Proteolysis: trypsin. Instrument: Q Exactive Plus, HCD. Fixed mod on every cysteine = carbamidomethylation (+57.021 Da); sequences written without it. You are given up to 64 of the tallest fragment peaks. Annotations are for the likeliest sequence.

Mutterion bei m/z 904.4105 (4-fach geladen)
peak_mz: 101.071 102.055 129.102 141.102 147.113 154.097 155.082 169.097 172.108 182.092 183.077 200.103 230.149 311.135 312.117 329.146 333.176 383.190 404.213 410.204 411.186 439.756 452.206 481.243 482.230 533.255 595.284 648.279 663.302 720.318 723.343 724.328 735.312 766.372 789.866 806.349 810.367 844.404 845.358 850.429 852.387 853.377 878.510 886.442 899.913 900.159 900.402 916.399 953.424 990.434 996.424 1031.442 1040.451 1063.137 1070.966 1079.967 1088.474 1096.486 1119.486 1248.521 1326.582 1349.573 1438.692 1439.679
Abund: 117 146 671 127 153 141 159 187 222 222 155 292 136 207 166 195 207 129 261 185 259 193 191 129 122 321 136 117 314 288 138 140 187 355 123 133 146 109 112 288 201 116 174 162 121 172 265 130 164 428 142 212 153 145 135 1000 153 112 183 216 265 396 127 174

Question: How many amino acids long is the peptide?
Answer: Peptide length = 34 residues.

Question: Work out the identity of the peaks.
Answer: 147.113 y(1), 333.176 y(3), 404.213 y(4), 533.255 y(5), 648.279 y(6), 735.312 y(7), 806.349 y(8), 452.206 y(9)^2, 990.434 y(10), 1119.486 y(11), 1248.521 y(12), 1349.573 y(13), 789.866 y(15)^2, 1088.474 y(21)^2, 183.077 b(2), 312.117 b(3), 411.186 b(4), 482.230 b(5), 724.328 b(7), 853.377 b(8), 1326.582 b(12), 1439.679 b(13), 129.102 y(1)-18, 1031.442 y(20)-17^2, 1079.967 y(21)-17^2, 155.082 a(2), 383.190 a(4), 899.913 precursor-18^4, 900.159 precursor-17^4, 141.102 int. PA-28, 169.097 int. PA, 230.149 int. TK, 101.071 Q immonium, 102.055 E immonium, 900.402 precursor-17^4 iso1

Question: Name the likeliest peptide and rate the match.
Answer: [Gln->pyro-Glu]-QAEVANQETKEDLPAENGETKTEESPASDEAGEK
Assignment confidence: firm
Other contenders: none found